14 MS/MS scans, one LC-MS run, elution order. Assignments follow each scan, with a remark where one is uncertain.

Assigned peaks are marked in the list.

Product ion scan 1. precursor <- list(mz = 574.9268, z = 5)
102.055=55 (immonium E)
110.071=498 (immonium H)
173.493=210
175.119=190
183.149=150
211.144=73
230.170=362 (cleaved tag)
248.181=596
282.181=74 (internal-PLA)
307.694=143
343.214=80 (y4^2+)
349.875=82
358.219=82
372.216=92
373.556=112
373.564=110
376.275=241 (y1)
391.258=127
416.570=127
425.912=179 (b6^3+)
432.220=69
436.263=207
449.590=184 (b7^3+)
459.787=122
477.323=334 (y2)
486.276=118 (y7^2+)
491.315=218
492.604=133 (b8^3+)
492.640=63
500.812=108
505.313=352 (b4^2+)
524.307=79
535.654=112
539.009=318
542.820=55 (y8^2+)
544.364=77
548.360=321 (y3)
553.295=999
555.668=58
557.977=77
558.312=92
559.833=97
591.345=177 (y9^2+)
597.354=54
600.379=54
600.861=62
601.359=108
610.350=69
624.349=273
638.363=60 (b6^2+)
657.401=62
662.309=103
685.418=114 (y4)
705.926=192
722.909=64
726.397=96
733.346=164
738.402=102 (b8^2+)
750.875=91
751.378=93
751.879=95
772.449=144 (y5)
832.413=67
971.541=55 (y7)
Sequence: (+229.16)-K(+229.16)K(+100.02)GHHEAELTPLAQSHATK(+229.16) [fairly confident, 90%]
Theoretical neutral mass: 2869.6019 Da | Precursor error: -1.5 ppm | Bond coverage: 12 of 18

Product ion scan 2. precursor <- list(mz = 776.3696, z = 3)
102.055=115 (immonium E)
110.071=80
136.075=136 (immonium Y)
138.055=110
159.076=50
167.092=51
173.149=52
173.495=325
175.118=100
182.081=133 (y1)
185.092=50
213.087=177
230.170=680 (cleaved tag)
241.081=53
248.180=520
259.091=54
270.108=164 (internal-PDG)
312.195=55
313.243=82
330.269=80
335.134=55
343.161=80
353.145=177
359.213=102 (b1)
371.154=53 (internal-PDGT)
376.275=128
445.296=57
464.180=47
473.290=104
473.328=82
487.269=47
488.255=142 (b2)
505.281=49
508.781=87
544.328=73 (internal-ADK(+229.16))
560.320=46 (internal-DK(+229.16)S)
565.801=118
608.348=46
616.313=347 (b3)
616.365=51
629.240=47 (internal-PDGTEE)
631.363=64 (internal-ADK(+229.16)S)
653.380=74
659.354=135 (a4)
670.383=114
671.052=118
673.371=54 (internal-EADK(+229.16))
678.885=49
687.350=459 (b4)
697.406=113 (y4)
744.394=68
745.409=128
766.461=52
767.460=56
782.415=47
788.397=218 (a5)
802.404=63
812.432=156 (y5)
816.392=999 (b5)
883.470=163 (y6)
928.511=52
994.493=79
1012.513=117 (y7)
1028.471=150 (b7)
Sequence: (+229.16)-EEQAEPDGTEEADK(+229.16)SAY [confident, 99%]
Theoretical neutral mass: 2326.0854 Da | Precursor error: +0.7 ppm | Bond coverage: 11 of 16

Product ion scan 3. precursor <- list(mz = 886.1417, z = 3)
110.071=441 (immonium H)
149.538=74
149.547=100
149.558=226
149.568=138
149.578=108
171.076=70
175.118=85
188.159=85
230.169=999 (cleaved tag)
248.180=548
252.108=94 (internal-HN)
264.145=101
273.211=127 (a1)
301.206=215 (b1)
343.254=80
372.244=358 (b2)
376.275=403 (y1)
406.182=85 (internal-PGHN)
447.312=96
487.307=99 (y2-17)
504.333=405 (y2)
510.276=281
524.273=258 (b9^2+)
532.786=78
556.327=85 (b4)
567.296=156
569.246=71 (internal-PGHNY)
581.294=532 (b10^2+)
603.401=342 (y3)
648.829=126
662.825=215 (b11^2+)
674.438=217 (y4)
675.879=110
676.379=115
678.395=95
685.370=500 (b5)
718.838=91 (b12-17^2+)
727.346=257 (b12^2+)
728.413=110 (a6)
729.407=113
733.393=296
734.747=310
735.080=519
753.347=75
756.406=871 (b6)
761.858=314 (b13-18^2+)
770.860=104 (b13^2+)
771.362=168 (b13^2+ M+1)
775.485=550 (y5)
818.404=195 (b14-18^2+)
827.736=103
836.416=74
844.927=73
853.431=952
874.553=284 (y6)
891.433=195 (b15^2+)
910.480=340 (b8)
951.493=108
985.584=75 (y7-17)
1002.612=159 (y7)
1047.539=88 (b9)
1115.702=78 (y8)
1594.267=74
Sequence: (+229.16)-AAPSEAPGHNYESLQVTAVQK(+229.16) selected as M+1 [confident, 99%]
Theoretical neutral mass: 2654.4070 Da | Bond coverage: 18 of 20

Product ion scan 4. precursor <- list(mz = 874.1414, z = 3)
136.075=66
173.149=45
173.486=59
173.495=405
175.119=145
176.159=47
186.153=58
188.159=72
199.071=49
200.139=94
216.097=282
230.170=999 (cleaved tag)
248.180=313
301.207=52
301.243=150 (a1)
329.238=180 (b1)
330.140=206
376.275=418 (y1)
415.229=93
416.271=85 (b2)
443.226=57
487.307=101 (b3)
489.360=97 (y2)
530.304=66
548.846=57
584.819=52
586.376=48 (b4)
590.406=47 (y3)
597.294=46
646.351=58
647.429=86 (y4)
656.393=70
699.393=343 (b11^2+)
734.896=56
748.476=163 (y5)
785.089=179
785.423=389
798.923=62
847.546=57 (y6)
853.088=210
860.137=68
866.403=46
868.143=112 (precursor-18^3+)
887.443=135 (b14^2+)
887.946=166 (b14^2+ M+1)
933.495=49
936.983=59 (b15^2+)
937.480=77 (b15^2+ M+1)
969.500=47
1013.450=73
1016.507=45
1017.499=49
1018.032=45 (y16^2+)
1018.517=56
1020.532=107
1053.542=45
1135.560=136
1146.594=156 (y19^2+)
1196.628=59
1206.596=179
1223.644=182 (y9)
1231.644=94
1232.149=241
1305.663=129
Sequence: (+229.16)-VSAVN(-17.03)GAGK(+229.16)GDSC(+57.02)EVTGTIK(+229.16) [leaning, 65%]

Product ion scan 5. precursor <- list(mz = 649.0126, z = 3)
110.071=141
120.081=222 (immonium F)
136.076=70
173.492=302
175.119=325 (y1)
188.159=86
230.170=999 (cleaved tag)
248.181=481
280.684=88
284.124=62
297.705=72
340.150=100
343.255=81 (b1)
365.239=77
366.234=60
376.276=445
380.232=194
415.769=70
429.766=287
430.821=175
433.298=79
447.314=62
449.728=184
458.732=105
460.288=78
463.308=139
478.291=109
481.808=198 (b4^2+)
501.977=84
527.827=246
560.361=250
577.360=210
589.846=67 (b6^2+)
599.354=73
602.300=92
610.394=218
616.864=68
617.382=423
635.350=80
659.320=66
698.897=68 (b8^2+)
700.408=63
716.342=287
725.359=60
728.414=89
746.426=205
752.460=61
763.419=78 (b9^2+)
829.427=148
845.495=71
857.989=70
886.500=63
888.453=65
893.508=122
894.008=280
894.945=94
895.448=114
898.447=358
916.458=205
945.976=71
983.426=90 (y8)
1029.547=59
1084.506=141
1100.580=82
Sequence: (+229.16)-LK(+229.16)FN(+0.98)ESFAEMNR [tentative, 60%]

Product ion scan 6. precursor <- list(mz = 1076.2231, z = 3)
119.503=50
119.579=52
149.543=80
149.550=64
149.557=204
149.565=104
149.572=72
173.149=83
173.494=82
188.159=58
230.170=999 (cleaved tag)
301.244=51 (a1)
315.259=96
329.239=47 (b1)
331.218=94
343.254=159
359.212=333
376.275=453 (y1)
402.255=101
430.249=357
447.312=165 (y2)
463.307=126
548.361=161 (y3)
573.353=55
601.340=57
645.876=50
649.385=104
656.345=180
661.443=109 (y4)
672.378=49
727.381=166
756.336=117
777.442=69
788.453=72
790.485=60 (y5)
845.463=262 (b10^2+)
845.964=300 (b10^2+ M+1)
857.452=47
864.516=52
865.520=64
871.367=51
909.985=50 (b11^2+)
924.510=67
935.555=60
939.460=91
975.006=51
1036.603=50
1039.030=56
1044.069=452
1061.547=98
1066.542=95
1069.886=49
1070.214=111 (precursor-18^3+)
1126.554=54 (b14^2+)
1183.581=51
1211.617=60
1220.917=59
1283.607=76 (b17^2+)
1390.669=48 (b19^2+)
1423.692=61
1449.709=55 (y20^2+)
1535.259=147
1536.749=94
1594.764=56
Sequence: (+229.16)-VK(+229.16)EMTERLEDEE(+43.99)EMNAELTAK(+229.16) [doubtful, 35%] or (+229.16)-VK(+229.16)EMTERLEDEEE(+43.99)MNAELTAK(+229.16) [doubtful, 30%] or (+229.16)-VK(+229.16)EMTERLEDEEEMNAE(+43.99)LTAK(+229.16) [doubtful, 5%]

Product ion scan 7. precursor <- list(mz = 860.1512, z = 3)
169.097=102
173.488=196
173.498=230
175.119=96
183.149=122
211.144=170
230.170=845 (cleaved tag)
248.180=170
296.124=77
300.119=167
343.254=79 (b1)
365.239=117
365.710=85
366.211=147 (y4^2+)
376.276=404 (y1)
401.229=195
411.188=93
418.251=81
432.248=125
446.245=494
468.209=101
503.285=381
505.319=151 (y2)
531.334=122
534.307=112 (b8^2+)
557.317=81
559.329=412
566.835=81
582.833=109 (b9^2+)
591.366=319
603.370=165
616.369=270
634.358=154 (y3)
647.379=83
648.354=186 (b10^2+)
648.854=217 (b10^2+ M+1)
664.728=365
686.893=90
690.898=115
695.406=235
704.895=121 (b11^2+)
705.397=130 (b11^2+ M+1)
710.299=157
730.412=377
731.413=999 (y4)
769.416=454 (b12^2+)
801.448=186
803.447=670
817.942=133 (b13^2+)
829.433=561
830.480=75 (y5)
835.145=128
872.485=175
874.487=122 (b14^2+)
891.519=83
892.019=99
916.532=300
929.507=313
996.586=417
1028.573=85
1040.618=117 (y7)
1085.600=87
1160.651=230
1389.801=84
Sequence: (+229.16)-LAARPEEAPMIEPLVPEEK(+229.16) selected as M+1 [confident, 99%]
Theoretical neutral mass: 2576.4290 Da | Bond coverage: 12 of 18

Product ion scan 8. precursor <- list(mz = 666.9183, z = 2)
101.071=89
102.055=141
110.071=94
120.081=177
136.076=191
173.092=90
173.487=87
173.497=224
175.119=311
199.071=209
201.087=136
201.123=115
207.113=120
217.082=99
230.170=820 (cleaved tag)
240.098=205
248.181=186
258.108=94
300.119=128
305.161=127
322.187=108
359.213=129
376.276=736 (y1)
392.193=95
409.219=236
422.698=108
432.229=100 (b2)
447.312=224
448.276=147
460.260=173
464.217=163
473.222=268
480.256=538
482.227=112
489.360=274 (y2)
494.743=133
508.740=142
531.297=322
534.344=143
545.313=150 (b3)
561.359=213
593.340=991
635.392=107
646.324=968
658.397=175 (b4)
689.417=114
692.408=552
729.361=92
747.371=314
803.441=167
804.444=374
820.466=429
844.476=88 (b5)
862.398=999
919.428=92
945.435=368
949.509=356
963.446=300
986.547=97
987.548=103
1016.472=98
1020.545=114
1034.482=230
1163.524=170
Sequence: (+229.16)-N(+0.98)SILWIK(+229.16) [leaning, 70%]

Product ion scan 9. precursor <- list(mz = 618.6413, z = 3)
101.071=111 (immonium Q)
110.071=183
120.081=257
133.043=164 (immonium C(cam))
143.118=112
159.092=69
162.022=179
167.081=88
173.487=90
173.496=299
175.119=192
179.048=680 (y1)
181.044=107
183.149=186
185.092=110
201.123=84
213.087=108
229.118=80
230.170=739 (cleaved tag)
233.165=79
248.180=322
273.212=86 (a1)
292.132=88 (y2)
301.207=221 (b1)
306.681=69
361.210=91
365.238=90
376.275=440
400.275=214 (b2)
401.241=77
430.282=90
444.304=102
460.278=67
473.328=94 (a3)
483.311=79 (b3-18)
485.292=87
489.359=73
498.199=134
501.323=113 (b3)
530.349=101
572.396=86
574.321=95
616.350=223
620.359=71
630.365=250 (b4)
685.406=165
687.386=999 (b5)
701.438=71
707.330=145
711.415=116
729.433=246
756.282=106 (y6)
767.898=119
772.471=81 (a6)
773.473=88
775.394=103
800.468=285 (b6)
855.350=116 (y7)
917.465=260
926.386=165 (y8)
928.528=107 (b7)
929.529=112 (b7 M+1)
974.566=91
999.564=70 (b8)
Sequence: (+229.16)-AVTEGIQAVEEPSIC(+57.02) plus a sodium ion in place of a proton (+21.982 Da), site not determined [fairly confident, 90%]

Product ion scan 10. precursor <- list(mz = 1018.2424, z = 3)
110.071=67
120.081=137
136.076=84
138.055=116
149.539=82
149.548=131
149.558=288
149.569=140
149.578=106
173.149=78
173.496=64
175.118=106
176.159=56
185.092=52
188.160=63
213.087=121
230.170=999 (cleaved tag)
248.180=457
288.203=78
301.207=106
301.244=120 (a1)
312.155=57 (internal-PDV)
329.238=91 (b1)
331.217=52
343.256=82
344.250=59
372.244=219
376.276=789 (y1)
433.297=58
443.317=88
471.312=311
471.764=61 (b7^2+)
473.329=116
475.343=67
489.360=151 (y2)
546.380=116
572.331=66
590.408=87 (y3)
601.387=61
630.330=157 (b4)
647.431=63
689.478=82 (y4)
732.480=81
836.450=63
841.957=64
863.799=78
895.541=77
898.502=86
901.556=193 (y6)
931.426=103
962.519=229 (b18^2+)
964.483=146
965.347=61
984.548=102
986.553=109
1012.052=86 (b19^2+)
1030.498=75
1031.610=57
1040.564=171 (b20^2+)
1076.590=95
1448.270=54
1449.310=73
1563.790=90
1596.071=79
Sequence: (+229.16)-VEGDGVRVPGLGGTGTLEVGAPDVTLK(+229.16) selected as M+1 [fairly confident, 90%]
Theoretical neutral mass: 3050.7018 Da | Bond coverage: 11 of 26

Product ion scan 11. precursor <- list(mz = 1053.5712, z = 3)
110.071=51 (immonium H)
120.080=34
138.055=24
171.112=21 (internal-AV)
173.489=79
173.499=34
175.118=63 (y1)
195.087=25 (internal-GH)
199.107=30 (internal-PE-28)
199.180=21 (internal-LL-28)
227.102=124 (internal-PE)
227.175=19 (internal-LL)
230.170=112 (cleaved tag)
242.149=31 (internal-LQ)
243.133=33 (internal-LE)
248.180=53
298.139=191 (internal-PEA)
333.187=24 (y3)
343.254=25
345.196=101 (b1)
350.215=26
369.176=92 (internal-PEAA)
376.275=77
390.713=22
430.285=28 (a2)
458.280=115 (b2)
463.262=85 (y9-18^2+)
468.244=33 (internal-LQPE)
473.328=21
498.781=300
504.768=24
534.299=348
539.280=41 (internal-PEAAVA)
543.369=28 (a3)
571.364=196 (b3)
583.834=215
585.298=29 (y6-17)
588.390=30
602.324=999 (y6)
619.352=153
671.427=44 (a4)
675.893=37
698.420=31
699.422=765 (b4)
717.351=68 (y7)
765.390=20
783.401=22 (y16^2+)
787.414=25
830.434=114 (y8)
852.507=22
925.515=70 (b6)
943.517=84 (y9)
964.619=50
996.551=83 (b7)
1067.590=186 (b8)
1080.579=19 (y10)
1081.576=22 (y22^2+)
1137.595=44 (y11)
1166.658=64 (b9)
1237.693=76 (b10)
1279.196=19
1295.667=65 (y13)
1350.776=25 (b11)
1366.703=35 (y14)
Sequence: (+229.16)-DLLQPEAAVALLEAQAGTGHIIDPATSAR selected as M+1 [fairly confident, 90%]
Theoretical neutral mass: 3156.6982 Da | Bond coverage: 21 of 28

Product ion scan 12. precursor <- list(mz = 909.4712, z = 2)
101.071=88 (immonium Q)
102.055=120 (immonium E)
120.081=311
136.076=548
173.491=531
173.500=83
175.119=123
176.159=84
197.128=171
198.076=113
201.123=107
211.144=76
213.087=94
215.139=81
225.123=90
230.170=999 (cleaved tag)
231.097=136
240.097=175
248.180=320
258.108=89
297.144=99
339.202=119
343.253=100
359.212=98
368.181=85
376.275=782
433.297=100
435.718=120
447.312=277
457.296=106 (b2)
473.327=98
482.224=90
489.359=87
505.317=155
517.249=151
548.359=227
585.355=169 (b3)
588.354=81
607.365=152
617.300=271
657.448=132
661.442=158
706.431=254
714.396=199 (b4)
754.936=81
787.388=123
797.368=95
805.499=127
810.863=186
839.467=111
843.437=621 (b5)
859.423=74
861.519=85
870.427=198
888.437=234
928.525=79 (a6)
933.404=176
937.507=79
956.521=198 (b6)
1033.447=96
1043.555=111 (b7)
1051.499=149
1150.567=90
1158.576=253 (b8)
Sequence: (+229.16)-NLQEEISDLTEQLG [leaning, 75%]

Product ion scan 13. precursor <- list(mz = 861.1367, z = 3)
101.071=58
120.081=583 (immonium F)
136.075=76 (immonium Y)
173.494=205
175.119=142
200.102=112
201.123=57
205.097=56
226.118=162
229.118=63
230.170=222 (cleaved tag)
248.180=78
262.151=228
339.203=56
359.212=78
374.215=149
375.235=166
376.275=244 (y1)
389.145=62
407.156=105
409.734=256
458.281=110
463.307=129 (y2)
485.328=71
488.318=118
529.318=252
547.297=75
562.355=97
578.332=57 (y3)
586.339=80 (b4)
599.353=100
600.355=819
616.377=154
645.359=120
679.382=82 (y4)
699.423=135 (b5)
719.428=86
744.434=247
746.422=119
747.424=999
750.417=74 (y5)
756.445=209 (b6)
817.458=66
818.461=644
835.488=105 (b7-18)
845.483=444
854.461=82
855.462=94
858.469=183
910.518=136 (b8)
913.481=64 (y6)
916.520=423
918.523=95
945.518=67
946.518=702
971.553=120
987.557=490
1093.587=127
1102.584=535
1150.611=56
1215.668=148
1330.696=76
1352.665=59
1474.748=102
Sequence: (+229.16)-DGLALGPGPFVTALEYATDSK(+229.16) selected as M+1 [confident, 98%]
Theoretical neutral mass: 2579.3889 Da | Bond coverage: 10 of 20

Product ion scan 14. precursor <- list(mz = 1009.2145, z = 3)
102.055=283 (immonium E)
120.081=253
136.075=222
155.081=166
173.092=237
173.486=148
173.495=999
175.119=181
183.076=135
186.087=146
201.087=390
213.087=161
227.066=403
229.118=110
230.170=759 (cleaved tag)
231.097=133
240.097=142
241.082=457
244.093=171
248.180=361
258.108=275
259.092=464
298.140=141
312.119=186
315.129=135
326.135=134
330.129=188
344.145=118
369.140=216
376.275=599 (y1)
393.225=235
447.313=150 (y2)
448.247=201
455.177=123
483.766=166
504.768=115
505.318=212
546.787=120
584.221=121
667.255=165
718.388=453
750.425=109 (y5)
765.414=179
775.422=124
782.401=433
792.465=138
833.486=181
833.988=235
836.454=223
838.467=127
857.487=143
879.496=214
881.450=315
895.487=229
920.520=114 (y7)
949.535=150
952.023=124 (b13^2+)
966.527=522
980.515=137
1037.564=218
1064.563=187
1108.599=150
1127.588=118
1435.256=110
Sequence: (+229.16)-DLSIDDTSQIK(+229.16)VEAMGLSSEAK(+229.16) selected as M+1 [doubtful, 35%]

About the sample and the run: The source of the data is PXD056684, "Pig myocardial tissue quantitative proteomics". The analysed material came from Sus scrofa domesticus. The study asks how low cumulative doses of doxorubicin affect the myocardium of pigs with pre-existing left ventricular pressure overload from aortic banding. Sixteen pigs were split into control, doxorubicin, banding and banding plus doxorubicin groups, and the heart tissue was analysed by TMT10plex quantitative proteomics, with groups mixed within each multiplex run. Recorded for this sample: strain: Large White; material: myocardial tissue. Digestion was done with trypsin. MS2 spectra: HCD, acquired on Orbitrap Fusion.